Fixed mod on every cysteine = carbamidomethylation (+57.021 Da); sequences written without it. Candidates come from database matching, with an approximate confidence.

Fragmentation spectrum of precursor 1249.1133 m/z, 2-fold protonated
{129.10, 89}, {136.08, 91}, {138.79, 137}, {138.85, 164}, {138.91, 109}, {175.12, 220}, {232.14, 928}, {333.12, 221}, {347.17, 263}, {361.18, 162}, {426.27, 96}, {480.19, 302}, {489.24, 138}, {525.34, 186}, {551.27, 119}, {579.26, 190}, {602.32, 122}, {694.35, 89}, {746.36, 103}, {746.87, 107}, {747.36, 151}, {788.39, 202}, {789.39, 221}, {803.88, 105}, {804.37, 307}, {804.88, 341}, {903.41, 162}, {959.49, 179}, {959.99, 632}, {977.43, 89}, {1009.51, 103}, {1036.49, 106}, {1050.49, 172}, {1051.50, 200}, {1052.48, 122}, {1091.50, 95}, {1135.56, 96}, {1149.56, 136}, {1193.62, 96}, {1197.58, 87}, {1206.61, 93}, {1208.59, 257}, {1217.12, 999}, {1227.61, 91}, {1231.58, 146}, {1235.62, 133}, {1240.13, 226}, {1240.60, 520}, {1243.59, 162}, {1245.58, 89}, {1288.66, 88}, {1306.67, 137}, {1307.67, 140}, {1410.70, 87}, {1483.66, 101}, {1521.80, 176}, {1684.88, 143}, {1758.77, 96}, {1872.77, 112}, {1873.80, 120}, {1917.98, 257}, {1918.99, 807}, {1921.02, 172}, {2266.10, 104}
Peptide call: NAM[Oxidation]FVPHYTLNAN[Deamidated]SIIYALN[Deamidated]GR, more likely than not
Precursor neutral mass: 2496.212 Da
Explained peaks:
ion	m/z
Y immonium	136.08
y1	175.12
y2	232.14
b3	333.12
y3	347.17
b4	480.19
a5	551.27
b5	579.26
y6	694.35
y17 2+	959.99
y18 2+	1009.51
y11	1193.62
precursor-CH4SO 2+	1217.12
precursor-H2O 2+	1240.13
precursor-NH3 2+	1240.60
y12	1307.67
y14	1521.80
y15	1684.88
y17	1918.99
b20	2266.10

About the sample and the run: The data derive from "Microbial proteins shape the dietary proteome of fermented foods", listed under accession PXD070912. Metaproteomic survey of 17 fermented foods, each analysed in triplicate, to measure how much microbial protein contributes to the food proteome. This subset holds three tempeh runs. The proteins had been digested by trypsin. Instrument: Orbitrap Exploris 480, HCD.